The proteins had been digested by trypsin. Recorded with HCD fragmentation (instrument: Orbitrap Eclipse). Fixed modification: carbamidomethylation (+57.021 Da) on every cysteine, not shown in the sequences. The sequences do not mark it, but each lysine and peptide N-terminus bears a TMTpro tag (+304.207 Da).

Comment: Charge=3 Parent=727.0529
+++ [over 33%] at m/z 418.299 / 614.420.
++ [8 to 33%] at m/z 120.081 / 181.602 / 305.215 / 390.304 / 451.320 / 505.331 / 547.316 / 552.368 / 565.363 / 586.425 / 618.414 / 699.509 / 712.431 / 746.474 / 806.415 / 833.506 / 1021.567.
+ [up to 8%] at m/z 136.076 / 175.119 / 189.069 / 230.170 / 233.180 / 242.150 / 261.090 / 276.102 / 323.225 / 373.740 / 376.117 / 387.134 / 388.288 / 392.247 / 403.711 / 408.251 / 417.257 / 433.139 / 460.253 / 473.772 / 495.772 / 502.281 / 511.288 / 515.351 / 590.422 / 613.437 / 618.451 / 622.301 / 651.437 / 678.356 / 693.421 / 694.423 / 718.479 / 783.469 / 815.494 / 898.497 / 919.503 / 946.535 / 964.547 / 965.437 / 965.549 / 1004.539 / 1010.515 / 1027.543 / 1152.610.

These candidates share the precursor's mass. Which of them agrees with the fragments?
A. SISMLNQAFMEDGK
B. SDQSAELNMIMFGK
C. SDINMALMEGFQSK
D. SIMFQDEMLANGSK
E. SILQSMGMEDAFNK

The answer is SILQSMGMEDAFNK, option E. b and y ions that find a matching peak: 3 for A, 2 for B, 2 for C, 3 for D and 14 for E.

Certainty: 0.99
Marked peaks: {"immonium F": 120.08, "int SMG": 276.10, "whole tag": 305.22, "int MED": 376.12, "b1": 392.25, "int GMED": 433.14, "y1": 451.32, "b2": 505.33, "y2": 565.36, "a3": 590.42, "b3": 618.41, "y3-H2O": 694.42, "y3": 712.43, "a4": 718.48, "b4": 746.47, "y4": 783.47, "b5-H2O": 815.49, "b5": 833.51, "y5": 898.50, "b6-H2O": 946.54, "b6": 964.55, "b6 13C": 965.55, "b7-NH3": 1004.54, "y6-NH3": 1010.52, "b7": 1021.57, "y6": 1027.54, "b8": 1152.61}